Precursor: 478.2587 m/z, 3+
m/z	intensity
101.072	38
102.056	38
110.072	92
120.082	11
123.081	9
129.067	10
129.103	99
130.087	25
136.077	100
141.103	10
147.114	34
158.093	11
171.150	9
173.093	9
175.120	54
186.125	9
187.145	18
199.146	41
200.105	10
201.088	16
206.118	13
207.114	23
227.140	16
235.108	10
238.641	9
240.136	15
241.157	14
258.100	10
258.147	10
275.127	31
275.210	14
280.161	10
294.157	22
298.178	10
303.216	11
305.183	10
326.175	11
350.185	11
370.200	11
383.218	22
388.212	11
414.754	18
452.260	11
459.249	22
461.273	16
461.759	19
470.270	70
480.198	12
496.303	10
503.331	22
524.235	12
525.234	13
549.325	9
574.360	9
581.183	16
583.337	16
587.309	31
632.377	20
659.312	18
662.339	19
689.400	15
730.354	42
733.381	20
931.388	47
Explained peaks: y1 (147.114), y2 (275.210), y5 (662.339), y6 (733.381), b2 (275.127), b3 (388.212), b4 (459.249), b5 (587.309), b5++ (294.157), y1-H2O (129.103), y1-NH3 (130.087), y4-H2O++ (258.147), b3-H2O (370.200), imm. Q (101.072), imm. E (102.056), imm. H (110.072)
Sequence: HHIAQLAEEEKK, 0.99
Mods: none | Calculated mass: 1431.7470 Da | Error: +5.0 ppm | Protein match: NAD(P)H quinone oxidoreductase PST3 (PST3, A0A1D8PT02) | Protein positions: 14-25 | Neutral mass: 1431.754 Da | Termini: one end was not made by the enzyme | Residues the ladder does not order: none

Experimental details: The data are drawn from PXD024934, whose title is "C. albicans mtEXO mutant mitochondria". Organism(s): Candida albicans. Recorded for this sample: material: isolated mitochondria; extract: FASP trypsin digest. Enzymatic digestion was performed using trypsin. Precursors were fragmented using HCD; instrument: LTQ Orbitrap Elite.